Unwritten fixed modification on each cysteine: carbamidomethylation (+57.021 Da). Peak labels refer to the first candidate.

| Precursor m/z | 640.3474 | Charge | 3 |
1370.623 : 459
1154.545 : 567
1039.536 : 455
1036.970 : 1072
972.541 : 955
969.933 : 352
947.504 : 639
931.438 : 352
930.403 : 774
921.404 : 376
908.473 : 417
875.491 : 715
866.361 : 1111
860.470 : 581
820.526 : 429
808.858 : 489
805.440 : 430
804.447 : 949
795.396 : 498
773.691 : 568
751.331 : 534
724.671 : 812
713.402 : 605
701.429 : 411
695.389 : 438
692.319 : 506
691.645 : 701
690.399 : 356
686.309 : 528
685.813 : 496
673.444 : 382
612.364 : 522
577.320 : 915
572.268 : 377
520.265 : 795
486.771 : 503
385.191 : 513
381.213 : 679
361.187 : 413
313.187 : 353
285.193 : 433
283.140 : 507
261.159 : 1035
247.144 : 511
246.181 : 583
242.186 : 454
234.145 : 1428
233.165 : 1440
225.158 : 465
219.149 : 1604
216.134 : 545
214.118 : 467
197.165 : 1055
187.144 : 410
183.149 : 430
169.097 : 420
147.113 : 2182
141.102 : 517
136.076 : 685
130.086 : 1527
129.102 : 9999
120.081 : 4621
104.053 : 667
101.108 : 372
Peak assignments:
a1	101.108
immonium M	104.053
immonium F	120.081
y1-H2O	129.102
y1-NH3	130.086
y1	147.113
y2	246.181
internal PAN	283.140
internal PGMV	385.191
y9²⁺	486.771
y5	577.320
y6	690.399
b7-H2O	695.389
b7	713.402
y7	804.447
b8	860.470
y8	875.491
b9	947.504
y9	972.541
Call: KPGMVVTFSPANITTEVK
Chance of being right: 99%
Mods: none | Calculated mass: 1918.0234 Da | Intensity explained: 50% | Order not fixed by the main ion series: K1-T7, T14-E16

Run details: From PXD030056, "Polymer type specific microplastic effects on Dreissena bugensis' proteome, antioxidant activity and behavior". The sample originates from Dreissena rostriformis bugensis. Recorded for this sample: material: digestive gland. For digestion, trypsin was used. MS used: Q Exactive HF-X.